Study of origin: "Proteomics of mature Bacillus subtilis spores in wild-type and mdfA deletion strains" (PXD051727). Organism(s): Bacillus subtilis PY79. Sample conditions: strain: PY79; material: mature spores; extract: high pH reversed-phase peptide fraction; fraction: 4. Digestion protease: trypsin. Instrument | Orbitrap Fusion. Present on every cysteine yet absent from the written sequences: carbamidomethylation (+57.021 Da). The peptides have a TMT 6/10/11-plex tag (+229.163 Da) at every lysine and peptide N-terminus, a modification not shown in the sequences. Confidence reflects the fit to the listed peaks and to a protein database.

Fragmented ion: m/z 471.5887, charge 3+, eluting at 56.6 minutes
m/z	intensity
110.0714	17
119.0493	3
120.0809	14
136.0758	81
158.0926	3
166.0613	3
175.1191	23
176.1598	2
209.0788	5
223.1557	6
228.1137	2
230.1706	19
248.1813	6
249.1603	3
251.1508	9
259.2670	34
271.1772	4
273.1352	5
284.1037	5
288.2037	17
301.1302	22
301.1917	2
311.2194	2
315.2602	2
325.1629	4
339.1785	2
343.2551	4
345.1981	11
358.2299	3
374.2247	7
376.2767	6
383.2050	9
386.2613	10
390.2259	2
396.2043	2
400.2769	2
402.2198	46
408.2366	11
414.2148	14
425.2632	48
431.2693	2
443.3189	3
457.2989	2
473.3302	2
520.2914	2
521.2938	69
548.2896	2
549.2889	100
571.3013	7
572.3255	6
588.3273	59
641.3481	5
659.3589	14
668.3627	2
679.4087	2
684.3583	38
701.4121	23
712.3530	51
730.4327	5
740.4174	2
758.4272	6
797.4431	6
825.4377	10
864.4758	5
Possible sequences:
  DGFYLYHLR (confidence 99%)
Molecular formula: C65[13C]4H98N15[15N]O16; Monoisotopic mass: 1411.7451 Da; Error: -0.6 ppm; Protein: Putative sugar lactone lactonase YvrE (yvrE, O34940); Organism: Bacillus subtilis; Neutral mass: 1411.744 Da; Residues the ladder does not order: none
Annotation: 175.1191 = y1 +R, 288.2037 = y2 +L, 425.2632 = y3 +H, 588.3273 = y4 +Y, 701.4121 = y5 +L, 864.4758 = y6 +Y, 345.1981 = b1 +D, 402.2198 = b2 +G, 549.2889 = b3 +F, 712.3530 = b4 +Y, 825.4377 = b5 +L, 158.0926 = y1-17, 271.1772 = y2-17, 408.2366 = y3-17, 571.3013 = y4-17, 374.2247 = a2, 521.2938 = a3, 684.3583 = a4, 797.4431 = a5, 223.1557 = HL-28 internal, 251.1508 = HL internal, 273.1352 = YH-28 internal, 301.1302 = YH internal, 414.2148 = LYH internal, 110.0714 = imm. H, 120.0809 = imm. F, 136.0758 = imm. Y, 230.1706 = whole tag